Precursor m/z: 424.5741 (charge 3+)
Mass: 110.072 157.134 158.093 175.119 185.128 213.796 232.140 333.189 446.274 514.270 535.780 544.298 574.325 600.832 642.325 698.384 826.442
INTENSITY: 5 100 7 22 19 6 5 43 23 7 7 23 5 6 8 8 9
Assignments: 175.119 [y1 +R], 232.140 [y2 +G], 333.189 [y3 +T], 446.274 [y4 +I], 574.325 [y5 +Q], 544.298 [y9 2+], 600.832 [y10 2+ +L], 185.128 [b2 +AL], 698.384 [b6], 826.442 [b7 +Q], 158.093 [y1-NH3], 535.780 [y9-NH3 2+], 157.134 [a2]
Peptide call: ALERVEQITGR
Probability correct: 99%
Alternatives: n/a
Mods: none; Formula: C53H94N18O18; Theoretical neutral mass: 1270.6993 Da; Error: +0.9 ppm; Share of listed intensity explained: 92%; Bond coverage: 7 of 10; From protein: UDP-glucose 4-epimerase (galE, A0AAJ5SHB1); Residues: 40-50; Neutral mass: 1270.700 Da; Order not shown by the fragments: E3-E6

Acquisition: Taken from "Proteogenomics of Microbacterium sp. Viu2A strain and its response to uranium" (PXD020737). The sample under study is from Microbacterium sp. The sample: strain: Viu2A. Protease: trypsin. Instrument = Q Exactive HF.